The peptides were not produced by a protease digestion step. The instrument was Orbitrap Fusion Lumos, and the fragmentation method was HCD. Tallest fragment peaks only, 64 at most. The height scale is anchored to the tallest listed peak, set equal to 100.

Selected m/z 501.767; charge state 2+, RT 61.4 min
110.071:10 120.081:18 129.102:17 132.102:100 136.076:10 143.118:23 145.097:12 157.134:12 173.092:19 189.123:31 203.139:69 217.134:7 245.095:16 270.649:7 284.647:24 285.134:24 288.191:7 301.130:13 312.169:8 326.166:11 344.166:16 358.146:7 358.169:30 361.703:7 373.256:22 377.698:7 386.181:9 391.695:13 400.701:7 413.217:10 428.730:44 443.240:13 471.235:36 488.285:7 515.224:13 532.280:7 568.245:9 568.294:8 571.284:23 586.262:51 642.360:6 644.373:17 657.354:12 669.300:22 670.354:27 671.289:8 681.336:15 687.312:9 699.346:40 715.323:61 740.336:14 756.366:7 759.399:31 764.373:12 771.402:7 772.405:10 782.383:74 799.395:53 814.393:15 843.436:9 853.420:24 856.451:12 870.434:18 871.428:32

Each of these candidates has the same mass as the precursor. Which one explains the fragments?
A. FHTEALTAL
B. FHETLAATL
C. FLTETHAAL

Selected: A, FHTEALTAL. Matched b and y fragment ions: 9 for A, 5 for B and 4 for C.

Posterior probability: 99%
Peak identities: imm. H = 110.071, imm. F = 120.081, y1 = 132.102, y2 = 203.139, b2 = 285.134, b3 = 386.181, b7-H2O(2+) = 391.695, b7(2+) = 400.701, b4 = 515.224, b5-H2O = 568.245, b5 = 586.262, b6-H2O = 681.336, b6 = 699.346, b7-H2O = 782.383, a8 = 843.436, b8-H2O = 853.420, b8 = 871.428
Looks chimeric with: FPDGVDVRV, 2+, precursor 502.26. Ions: y3 = 373.256, y4 = 488.285, y6 = 644.373, y7 = 759.399, y8 = 856.451